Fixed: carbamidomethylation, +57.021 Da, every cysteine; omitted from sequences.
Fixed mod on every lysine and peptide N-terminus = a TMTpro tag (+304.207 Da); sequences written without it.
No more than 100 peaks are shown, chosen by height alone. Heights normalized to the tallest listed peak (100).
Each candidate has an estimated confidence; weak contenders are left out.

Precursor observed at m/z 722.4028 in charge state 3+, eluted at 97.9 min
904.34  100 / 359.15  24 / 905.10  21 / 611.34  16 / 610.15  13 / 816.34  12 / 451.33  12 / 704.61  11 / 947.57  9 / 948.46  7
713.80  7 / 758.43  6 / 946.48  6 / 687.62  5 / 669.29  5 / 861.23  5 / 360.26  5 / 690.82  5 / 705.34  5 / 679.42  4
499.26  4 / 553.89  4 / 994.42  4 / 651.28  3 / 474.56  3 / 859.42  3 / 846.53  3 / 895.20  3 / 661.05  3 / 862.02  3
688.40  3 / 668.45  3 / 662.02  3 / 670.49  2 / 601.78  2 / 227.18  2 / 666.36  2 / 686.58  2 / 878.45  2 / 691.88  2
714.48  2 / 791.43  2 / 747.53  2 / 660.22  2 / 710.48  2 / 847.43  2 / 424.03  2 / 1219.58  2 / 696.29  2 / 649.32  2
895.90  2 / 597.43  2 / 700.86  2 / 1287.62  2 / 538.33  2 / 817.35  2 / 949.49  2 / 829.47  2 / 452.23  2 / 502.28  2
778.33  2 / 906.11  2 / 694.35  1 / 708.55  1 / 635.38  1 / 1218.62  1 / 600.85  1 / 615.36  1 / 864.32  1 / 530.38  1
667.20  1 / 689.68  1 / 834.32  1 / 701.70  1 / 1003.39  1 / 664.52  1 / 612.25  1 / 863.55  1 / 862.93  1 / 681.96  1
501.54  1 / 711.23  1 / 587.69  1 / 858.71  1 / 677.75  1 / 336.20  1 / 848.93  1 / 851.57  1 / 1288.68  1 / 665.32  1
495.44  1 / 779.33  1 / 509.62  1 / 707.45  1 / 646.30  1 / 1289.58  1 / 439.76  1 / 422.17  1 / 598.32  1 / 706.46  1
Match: ILSEVTPDQSKPEN (confidence 0.90)
Modifications: only the fixed ones
Elemental formula: C82[13C]14H159N19[15N]4O32
Bonds covered: 6 of 13
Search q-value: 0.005
Protein match: Protein Mis18-beta (OIP5, O43482)
Residues: 216-229
Taxon: Homo sapiens
Identified fragments: y3 359.15, y3 isotope 360.26, y8++ 610.15, b4 747.53, y4 791.43, b5 846.53, b5 isotope 847.43, y5 878.45, b11-H2O++ 895.20, b11++ 904.34, b6 947.57

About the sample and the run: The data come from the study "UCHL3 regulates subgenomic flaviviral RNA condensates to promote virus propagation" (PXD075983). The sample was obtained from Homo sapiens. Recorded for this sample: strain: HEK293; material: streptavidin pulldown of cell lysate; extract: biotinylated proteins (BASU proximity labelling, streptavidin enrichment); mixed conditions: ZIKV sfRNA-BoxB or control RNA motif, Zika virus or mock infection. Proteolysis was carried out with trypsin. Spectra were acquired by CID fragmentation; the instrument was Q Exactive HF. Fragment tolerance: 0.5 m/z.